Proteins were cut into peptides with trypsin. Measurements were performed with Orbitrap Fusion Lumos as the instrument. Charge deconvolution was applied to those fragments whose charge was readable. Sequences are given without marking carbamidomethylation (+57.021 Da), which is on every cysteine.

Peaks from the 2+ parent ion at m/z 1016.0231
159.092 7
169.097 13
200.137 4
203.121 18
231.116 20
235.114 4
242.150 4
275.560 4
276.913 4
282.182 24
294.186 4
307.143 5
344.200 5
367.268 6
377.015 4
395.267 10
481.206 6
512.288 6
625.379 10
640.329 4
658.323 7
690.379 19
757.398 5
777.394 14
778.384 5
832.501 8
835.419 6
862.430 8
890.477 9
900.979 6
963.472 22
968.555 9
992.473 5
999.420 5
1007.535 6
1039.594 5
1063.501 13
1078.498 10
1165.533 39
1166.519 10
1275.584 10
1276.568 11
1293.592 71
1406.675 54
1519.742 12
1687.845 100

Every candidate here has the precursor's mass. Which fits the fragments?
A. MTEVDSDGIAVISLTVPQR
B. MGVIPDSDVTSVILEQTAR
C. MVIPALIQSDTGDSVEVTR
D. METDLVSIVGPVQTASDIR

Choose C, MVIPALIQSDTGDSVEVTR. Matched b and y ions: 0 for A, 0 for B, 14 for C and 0 for D.

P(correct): 99%
Ions assigned: 690.379 y6 | 862.430 y8 | 963.472 y9 | 1078.498 y10 | 1165.533 y11 | 1293.592 y12 | 1406.675 y13 | 1519.742 y14 | 1687.845 y16 | 900.979 y17^2 | 231.116 b2 | 344.200 b3 | 512.288 b5 | 625.379 b6 | 1275.584 y12-18 | 1276.568 y12-17 | 835.419 y16-18^2 | 203.121 a2 | 169.097 internal PA | 242.150 internal IQ | 282.182 internal IPA | 395.267 internal IPAL